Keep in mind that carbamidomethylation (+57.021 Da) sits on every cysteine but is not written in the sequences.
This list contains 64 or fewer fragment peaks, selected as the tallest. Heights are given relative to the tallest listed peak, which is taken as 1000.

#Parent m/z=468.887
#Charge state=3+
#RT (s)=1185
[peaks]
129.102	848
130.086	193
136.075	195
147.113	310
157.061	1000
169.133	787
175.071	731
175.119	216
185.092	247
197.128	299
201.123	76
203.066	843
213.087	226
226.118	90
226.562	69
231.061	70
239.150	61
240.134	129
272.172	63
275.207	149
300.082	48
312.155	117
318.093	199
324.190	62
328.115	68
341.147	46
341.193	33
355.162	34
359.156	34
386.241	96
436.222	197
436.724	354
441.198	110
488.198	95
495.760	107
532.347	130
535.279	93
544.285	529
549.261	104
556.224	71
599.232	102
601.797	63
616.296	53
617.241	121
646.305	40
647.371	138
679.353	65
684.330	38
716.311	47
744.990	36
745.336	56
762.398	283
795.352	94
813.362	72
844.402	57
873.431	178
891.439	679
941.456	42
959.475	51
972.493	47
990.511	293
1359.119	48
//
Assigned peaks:
y1-H2O+: 129.102
y1-NH3+: 130.086
y1+: 147.113
int(PV-CO): 169.133
a2+: 175.071
int(DP-CO): 185.092
int(PV): 197.128
b2+: 203.066
int(DP): 213.087
int(DD): 231.061
y2+: 275.207
b3-H2O+: 300.082
int(DPV): 312.155
b3+: 318.093
y5++: 324.190
int(DDP): 328.115
int(DDK): 359.156
y3-H2O+: 386.241
int(DPVE): 441.198
int(EDDK): 488.198
y8++: 495.760
y4+: 532.347
y9-H2O++: 535.279
y9++: 544.285
int(PVEDD): 556.224
y10++: 601.797
y5+: 647.371
y6+: 762.398
y7-H2O+: 873.431
y7+: 891.439
y8-H2O+: 972.493
y8+: 990.511
Leading candidate: SDDPVEDDKEKK 99%
Elemental formula: C57H93N15O26
Calculated monoisotopic mass: 1403.6416 Da
Backbone bonds with an ion: 9 of 11
Taxon: Homo sapiens
Precursor neutral mass: 1403.639 Da
Order taken from the database: S1-D2, K9-E10

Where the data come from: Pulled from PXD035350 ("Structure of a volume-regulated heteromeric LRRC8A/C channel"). The study's record names Homo sapiens and Mus musculus. Affinity-purified complexes digested with iST kit, heavy peptides spiked in; nanoUPLC C18 column, 60 min gradient, Orbitrap Exploris 480 in PRM mode and DDA. Protein digestion was performed with trypsin. For these measurements the instrument was Orbitrap Exploris 480.